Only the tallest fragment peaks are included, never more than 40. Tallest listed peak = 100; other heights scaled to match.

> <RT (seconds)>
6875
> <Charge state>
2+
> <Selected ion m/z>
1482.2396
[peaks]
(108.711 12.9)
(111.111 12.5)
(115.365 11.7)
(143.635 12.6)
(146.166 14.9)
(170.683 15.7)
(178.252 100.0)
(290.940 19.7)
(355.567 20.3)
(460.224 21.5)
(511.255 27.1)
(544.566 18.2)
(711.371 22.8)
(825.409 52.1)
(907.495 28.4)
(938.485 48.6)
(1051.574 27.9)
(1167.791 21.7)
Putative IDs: {"AGETFEFQAEITQLM[Oxidation]SLIINTVYSNK": "60%"}
Precursor neutral mass: 2962.465 Da
Ions assigned:
511.255	y4
711.371	y6
825.409	y7
938.485	y8
1051.574	y9

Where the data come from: Recorded for this sample: organism: Saccharomyces cerevisiae. Proteins were cut into peptides with trypsin. Spectra were acquired by HCD fragmentation.